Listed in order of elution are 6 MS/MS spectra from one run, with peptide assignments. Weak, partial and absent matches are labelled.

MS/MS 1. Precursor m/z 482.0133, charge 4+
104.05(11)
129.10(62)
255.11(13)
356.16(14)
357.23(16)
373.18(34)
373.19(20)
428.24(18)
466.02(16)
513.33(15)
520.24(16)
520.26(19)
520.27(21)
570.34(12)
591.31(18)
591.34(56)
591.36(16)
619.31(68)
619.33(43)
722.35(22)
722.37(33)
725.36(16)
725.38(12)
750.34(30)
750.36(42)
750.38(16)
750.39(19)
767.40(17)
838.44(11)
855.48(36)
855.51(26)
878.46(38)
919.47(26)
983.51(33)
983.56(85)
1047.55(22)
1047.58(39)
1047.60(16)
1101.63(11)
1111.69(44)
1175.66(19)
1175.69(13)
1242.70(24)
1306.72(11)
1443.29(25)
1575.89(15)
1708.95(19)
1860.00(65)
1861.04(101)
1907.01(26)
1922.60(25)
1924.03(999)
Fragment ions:
mz,ion
919.47,y7
1047.58,y8 +K
1175.66,y9 +K
1306.72,y10 +M
1708.95,y13 +RFV
570.34,y13+++
373.18,b3 +TDR
520.26,b4 +F
619.31,b5 +V
750.36,b6 +M
878.46,b7 +K
357.23,y3-CH4SO
513.33,y4-CH4SO
855.48,y7-CH4SO
983.56,y8-CH4SO
1242.70,y10-CH4SO
356.16,b3-NH3
1101.63,b9-H2O
722.37,a6
466.02,precursor-CH4SO++++
104.05,imm M
Top candidate: TDRFVMKKLNDRVM(ox)R
Est. probability: 90%
Not ruled out: nothing close
Mass error: +5.5 ppm
Precursor neutral mass: 1924.024 Da
Stretches of unproven order: T1-D2, L9-R15

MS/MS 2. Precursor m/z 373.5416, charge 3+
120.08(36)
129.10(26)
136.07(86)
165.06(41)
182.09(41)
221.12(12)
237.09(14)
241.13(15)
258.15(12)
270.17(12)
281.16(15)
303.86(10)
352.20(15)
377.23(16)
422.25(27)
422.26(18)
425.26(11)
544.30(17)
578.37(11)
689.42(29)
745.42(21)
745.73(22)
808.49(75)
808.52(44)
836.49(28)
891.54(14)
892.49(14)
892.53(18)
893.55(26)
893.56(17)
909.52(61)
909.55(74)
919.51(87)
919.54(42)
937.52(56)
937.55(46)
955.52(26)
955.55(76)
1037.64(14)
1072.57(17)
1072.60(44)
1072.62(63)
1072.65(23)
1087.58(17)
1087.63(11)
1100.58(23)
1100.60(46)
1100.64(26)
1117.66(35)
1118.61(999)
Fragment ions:
mz,ion
182.09,y1 +Y
258.15,b2 +RT
281.16,b4++ +FR
689.42,b5 +K
836.49,b6 +F
937.55,b7 +T
241.13,b2-NH3
544.30,b4-NH3
919.54,b7-H2O
377.23,a3
808.49,a6
909.55,a7
1118.61,precursor
120.08,imm F
136.07,imm Y
Top candidate: RTFRKFTY
Est. probability: 90%
Not ruled out: nothing close
Mass error: -0.3 ppm
Precursor neutral mass: 1117.603 Da
Stretches of unproven order: R1-T2, F3-R4

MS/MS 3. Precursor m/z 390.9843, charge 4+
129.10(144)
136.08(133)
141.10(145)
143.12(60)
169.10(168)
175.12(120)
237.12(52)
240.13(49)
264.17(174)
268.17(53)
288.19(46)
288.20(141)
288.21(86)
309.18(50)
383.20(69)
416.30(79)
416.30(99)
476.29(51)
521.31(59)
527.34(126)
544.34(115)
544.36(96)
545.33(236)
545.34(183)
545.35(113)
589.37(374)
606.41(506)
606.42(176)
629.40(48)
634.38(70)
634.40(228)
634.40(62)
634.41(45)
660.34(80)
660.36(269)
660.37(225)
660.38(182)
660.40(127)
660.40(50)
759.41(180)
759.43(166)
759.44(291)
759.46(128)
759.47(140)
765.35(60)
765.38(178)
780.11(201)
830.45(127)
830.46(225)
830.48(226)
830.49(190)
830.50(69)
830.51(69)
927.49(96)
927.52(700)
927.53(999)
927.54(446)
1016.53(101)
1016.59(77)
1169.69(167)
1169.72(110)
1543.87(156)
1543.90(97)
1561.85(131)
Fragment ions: none made
Top candidate: no reliable match
Precursor neutral mass: 1559.908 Da

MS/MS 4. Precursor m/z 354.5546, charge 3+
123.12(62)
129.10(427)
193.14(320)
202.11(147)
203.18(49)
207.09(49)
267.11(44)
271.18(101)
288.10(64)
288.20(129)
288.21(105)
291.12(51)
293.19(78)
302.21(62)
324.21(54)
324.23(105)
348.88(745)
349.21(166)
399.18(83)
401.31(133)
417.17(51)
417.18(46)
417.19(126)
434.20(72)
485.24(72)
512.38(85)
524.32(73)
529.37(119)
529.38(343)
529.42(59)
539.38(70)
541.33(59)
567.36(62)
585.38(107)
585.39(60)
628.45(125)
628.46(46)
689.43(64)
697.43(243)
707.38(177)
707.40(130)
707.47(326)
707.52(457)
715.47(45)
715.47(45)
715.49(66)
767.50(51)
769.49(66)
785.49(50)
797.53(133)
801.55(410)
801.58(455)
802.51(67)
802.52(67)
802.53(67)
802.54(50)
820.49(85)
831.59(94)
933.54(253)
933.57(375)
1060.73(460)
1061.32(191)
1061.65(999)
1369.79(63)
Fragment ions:
mz,ion
288.20,y2 +RL
529.38,y4 +KL
628.45,y5 +V
715.49,y6 +S
802.52,y7 +S
933.54,y8 +M
434.20,b4
271.18,y2-NH3
512.38,y4-NH3
785.49,y7-NH3
417.18,b4-NH3
348.88,precursor-NH3+++
1061.65,precursor
Top candidate: KMSSVKLRL
Est. probability: 95%
Not ruled out: nothing close
Mass error: -0.7 ppm
Precursor neutral mass: 1060.642 Da
Stretches of unproven order: K6-L7, R8-L9

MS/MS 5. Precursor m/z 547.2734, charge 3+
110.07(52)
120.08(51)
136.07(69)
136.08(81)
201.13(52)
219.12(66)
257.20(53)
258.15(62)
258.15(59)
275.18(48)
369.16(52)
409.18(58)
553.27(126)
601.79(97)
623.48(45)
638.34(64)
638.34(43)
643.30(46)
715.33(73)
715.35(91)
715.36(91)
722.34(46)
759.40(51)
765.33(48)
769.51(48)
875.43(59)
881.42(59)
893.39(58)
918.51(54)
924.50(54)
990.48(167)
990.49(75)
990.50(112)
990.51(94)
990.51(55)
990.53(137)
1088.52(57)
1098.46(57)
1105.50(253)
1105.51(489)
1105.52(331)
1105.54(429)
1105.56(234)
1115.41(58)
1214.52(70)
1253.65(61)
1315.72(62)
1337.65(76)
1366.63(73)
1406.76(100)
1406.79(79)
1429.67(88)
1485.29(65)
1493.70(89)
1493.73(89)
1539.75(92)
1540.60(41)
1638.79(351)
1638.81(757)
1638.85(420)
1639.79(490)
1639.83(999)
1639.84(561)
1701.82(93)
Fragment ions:
mz,ion
275.18,y2 +QK
765.33,y6
990.49,b7
1105.51,b8 +D
553.27,b8++
601.79,b9++ +P
1493.70,b11 +YQ
258.15,y2-NH3
759.40,b5-NH3
1088.52,b8-NH3
1639.79,precursor
136.07,imm Y
Top candidate: RRNWYVDDPYQK
Est. probability: 75%
Not ruled out: other (25%)
Precursor neutral mass: 1638.798 Da

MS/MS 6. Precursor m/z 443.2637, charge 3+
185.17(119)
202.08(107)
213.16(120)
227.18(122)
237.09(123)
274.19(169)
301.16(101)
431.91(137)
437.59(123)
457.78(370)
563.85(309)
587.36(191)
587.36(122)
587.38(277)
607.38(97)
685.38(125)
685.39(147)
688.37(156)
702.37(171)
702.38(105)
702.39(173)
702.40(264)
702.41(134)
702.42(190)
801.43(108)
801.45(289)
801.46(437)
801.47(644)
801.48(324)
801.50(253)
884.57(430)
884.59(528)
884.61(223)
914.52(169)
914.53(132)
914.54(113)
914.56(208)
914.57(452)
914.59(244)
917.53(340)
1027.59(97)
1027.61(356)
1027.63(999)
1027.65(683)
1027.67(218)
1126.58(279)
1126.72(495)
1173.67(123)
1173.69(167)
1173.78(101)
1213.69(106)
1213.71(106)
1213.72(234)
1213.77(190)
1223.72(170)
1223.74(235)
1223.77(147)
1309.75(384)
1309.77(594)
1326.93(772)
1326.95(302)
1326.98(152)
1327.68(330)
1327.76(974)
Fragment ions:
mz,ion
587.36,y5
702.39,y6 +D
801.46,y7 +V
914.54,y8 +I
457.78,y8++
1027.63,y9 +I
1126.72,y10 +V
563.85,y10++
1213.72,y11 +S
607.38,y11++
202.08,b2 +NS
685.38,y6-NH3
437.59,precursor-NH3+++
1327.76,precursor
Top candidate: NSVIIVDKNGRL
Est. probability: 95%
Not ruled out: nothing close
Mass error: +5.5 ppm
Precursor neutral mass: 1326.769 Da
Stretches of unproven order: K8-L12

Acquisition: The sample originates from Homo sapiens. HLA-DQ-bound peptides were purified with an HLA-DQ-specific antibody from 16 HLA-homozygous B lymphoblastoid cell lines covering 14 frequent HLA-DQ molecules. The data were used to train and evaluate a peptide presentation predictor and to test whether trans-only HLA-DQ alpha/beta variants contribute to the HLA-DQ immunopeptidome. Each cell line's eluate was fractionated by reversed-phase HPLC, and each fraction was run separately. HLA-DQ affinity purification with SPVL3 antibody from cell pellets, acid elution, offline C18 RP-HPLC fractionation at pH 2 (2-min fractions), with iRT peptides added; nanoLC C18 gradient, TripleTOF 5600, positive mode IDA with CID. Recorded for this sample: run type: fraction series; strain: IHW09063; material: HLA-homozygous B lymphoblastoid cells; medium: RPMI with 15% fetal bovine serum and sodium pyruvate; extract: HLA-DQ-bound peptides (SPVL3 antibody affinity eluate); fraction: RP-HPLC fraction 19. Note that the peptides were measured with no protease digestion. Instrument: TripleTOF 5600.